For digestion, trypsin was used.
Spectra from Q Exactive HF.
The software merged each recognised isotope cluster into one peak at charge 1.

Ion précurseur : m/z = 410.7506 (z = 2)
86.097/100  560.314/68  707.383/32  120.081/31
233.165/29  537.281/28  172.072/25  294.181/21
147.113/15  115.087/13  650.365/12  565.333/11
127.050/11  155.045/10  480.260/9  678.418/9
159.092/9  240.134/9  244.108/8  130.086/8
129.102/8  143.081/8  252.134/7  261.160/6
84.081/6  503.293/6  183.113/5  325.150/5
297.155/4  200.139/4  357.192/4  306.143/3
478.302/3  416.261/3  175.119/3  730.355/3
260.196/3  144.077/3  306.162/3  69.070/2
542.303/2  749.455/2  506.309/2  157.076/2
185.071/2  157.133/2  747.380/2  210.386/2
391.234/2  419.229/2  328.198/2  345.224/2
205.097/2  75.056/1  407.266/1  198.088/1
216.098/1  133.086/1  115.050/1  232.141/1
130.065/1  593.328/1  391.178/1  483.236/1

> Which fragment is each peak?
y1 +K (147.113), y2 +L (260.196), y3 +F (407.266), y4 +A (478.302), y5 +S (565.333), y6 +L (678.418), y7 +A (749.455), b2 +AA (143.081), y1-H2O (129.102), y1-NH3 (130.086), a2 (115.087), int SAF (306.143), int LSAF (419.229), K-NH3 immonium (84.081), L/I immonium (86.097), F immonium (120.081)

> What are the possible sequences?
* AALSAFLK (0.99)

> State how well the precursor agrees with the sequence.
Expected m/z 410.7500; deviation +1.5 ppm.